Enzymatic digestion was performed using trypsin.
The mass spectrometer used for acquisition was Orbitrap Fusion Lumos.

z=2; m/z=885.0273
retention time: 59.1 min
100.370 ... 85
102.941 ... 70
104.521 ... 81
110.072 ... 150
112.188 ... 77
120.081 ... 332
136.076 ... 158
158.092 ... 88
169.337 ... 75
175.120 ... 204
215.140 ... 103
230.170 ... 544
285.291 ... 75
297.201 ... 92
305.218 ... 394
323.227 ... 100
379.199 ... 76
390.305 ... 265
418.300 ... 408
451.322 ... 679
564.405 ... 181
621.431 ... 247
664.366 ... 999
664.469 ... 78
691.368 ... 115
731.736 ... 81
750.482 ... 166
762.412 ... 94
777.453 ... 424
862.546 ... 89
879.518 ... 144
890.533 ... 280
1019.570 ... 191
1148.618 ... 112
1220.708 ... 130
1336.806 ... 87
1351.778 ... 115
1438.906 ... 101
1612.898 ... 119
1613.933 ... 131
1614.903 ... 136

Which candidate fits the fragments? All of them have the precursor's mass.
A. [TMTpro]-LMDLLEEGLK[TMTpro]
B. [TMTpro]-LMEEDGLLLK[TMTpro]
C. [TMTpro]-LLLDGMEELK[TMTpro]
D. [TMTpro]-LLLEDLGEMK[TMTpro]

It's A: [TMTpro]-LMDLLEEGLK[TMTpro]. b and y ions with a match: 12 for A, 4 for B, 3 for C and 2 for D.

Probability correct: 99%
Peak labels:
390.305: a1
418.300: b1
451.322: y1
564.405: y2
621.431: y3
664.366: b3
750.482: y4
777.453: b4
862.546: a5
879.518: y5
890.533: b5
1019.570: b6
1148.618: b7
1220.708: y8